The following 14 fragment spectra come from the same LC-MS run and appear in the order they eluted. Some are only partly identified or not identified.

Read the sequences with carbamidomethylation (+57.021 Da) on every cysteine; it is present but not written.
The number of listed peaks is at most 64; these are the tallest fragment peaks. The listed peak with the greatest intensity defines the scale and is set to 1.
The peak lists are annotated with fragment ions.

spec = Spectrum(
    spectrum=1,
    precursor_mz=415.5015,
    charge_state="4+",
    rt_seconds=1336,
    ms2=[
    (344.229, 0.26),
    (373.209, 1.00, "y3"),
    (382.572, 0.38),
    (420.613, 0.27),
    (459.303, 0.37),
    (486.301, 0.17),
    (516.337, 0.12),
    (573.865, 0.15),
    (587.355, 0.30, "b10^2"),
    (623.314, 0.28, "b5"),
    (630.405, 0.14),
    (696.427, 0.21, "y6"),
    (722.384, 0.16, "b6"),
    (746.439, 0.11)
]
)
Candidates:
#1 DLKEHVIKPIIPEK (confidence 0.90)
Chemical formula: C77H131N19O21
Mass error: +0.1 ppm

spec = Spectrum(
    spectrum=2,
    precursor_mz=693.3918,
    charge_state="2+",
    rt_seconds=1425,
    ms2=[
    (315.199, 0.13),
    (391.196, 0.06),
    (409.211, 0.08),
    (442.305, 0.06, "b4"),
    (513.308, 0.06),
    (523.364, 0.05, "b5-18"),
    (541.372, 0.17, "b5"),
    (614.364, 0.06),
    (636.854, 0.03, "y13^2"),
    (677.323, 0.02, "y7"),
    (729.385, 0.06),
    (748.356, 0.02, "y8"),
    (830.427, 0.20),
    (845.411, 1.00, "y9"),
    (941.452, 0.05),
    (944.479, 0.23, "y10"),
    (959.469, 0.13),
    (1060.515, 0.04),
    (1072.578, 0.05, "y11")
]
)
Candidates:
#1 ISLKVPAGVDSGSR (confidence 0.90)
Chemical formula: C59H104N18O20
Mass error: +1.2 ppm

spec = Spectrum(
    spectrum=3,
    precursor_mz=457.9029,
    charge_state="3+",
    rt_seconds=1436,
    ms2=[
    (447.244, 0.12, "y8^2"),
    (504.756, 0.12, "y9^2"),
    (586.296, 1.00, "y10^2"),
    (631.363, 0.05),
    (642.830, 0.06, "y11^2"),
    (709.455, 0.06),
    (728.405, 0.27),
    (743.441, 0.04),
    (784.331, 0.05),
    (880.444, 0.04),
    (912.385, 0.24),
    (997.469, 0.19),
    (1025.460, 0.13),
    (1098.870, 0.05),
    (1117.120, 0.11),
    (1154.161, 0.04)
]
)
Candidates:
#1 SLYDRYGEAGLK (confidence 0.90)
Chemical formula: C61H94N16O20
Mass error: +2.8 ppm

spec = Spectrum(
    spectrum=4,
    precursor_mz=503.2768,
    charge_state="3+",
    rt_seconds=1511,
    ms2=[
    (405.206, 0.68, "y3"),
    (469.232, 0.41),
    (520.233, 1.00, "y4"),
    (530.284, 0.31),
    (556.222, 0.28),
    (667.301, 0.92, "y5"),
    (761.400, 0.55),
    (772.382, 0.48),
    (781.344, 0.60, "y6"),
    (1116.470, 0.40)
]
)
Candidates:
#1 IKTVALTNFDTER (confidence 0.90)
Chemical formula: C66H110N18O22
Mass error: +2.9 ppm

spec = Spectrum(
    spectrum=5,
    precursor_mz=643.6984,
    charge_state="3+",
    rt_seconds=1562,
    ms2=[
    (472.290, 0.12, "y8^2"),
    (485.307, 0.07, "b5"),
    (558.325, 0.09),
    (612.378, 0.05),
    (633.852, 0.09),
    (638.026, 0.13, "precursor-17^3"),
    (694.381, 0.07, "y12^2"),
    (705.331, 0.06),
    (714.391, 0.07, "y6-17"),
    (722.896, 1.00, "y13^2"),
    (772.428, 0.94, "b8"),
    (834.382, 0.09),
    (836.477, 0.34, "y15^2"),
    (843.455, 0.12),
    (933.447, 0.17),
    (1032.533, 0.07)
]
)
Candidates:
#1 GTVKVGETVDLVGLRETR (confidence 0.90)
Chemical formula: C82H145N25O28
Mass error: +2.2 ppm

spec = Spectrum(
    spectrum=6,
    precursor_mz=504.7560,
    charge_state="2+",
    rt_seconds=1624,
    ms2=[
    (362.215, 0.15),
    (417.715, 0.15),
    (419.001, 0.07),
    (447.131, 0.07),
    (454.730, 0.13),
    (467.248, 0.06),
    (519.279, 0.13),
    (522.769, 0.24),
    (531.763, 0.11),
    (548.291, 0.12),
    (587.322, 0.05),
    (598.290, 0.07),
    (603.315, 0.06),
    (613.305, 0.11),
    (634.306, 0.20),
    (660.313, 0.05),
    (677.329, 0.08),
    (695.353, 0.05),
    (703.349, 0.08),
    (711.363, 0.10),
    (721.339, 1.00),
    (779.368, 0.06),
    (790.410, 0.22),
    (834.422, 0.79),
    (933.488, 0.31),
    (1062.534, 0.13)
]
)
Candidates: unassigned

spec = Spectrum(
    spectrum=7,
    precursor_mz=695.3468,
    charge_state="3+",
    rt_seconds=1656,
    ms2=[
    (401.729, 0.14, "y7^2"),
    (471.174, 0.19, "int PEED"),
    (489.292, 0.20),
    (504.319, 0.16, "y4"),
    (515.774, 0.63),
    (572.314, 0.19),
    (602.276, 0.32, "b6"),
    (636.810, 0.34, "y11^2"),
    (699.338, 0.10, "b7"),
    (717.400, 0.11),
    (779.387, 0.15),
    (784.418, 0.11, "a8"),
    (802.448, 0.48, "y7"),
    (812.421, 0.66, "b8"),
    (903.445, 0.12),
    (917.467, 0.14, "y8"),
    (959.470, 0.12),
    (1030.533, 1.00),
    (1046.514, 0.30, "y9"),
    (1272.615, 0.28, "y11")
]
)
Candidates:
#1 KSAGEEPLPEEDPSNPIFK (confidence 0.90)
Chemical formula: C92H142N22O33
Mass error: +3.6 ppm

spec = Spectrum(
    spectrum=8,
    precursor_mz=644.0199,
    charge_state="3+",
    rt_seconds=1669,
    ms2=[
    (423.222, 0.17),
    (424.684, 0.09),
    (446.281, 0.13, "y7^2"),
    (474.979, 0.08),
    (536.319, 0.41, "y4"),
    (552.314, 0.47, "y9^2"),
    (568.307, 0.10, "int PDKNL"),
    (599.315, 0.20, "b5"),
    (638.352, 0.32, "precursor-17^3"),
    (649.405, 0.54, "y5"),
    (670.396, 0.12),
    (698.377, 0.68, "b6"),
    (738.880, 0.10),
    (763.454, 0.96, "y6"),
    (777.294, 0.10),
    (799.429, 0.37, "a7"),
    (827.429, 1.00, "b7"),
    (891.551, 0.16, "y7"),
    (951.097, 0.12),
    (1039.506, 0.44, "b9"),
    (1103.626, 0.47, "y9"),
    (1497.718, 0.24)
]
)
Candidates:
#1 ERIEAVEPDKNLITFR (confidence 0.90)
Chemical formula: C85H140N24O27
Mass error: +3.1 ppm

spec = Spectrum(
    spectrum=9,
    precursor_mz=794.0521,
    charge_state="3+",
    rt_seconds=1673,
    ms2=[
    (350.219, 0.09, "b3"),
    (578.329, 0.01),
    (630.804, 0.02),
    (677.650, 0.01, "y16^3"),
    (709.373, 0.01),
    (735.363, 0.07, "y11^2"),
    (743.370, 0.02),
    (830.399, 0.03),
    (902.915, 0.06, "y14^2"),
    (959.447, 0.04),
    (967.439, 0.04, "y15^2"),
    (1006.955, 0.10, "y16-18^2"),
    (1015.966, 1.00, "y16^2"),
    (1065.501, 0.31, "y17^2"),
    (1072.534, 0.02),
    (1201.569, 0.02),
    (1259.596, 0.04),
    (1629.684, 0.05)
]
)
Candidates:
#1 IHVPEGYDYELYNRNDINR (confidence 0.90)
Chemical formula: C105H154N30O34
Mass error: +4.2 ppm
Taxon: Arabidopsis thaliana

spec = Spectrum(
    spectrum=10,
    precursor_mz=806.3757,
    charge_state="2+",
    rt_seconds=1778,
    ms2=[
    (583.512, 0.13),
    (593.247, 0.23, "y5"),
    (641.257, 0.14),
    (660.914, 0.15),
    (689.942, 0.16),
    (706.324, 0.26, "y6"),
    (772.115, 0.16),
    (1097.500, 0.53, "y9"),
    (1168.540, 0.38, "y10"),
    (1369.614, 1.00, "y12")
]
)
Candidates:
#1 EISNAYEVLSDDEK (confidence 0.90)
Chemical formula: C68H106N16O29
Mass error: +3.5 ppm

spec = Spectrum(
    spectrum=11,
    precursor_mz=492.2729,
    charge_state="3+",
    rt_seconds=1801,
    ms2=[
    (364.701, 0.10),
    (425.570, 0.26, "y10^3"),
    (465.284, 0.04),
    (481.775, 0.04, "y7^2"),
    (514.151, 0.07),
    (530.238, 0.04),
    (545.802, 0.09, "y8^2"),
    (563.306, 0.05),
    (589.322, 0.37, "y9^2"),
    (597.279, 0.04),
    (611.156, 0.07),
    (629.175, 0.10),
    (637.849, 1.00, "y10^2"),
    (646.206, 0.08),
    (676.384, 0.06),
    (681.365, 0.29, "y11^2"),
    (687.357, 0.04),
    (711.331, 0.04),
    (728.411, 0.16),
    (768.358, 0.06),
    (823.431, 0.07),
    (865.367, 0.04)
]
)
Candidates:
#1 LSPSQLREEFIR (confidence 0.90)
Chemical formula: C65H107N19O20
Mass error: +2.0 ppm

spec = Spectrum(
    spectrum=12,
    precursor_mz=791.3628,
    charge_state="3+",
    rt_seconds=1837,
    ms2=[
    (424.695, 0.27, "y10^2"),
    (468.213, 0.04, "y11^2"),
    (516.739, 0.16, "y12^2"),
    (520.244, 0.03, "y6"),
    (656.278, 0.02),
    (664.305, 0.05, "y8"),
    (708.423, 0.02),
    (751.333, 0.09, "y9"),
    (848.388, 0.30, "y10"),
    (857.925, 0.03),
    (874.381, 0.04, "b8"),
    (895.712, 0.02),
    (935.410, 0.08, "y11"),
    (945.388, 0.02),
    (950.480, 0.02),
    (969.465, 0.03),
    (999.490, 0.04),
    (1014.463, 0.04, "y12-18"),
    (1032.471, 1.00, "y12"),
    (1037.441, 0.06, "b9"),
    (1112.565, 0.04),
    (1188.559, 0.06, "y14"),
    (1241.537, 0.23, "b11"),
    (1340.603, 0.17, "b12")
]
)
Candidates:
#1 DKDDISAEYFGVPSPSGSGSSGGR (confidence 0.90)
Chemical formula: C99H150N28O40
Mass error: +4.3 ppm

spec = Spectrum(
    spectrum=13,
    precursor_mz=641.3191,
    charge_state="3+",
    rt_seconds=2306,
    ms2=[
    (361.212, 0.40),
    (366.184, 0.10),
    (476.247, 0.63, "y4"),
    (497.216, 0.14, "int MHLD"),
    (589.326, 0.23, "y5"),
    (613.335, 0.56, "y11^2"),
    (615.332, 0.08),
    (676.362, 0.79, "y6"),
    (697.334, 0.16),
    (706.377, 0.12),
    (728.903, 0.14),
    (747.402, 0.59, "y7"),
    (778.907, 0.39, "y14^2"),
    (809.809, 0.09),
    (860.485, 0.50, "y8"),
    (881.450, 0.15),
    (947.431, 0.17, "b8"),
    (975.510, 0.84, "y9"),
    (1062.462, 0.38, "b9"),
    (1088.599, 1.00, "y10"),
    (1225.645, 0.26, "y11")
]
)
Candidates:
#1 DSYTVMHLDLASLDSVR (confidence 0.99)
Chemical formula: C82H132N22O29S
Mass error: +5.4 ppm

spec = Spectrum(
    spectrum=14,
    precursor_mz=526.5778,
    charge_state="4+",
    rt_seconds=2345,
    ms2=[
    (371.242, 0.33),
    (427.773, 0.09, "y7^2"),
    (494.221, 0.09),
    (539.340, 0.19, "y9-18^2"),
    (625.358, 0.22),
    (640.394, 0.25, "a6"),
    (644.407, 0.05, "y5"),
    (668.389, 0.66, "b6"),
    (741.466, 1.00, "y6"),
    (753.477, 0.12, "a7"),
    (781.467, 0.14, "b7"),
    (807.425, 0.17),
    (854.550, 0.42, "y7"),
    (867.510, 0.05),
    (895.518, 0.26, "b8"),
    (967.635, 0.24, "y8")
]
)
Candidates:
#1 IRPPGFINLQILPELVKR (confidence 0.90)
Chemical formula: C99H167N27O23
Mass error: +4.4 ppm
Taxon: Arabidopsis thaliana

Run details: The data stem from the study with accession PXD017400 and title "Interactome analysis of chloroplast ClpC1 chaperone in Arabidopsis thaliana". Taxonomy: Arabidopsis thaliana. Experimental condition: material: rosette leaf, StrepTactin affinity eluate. Digestion protease: trypsin. What were the spectra measured on? Q Exactive.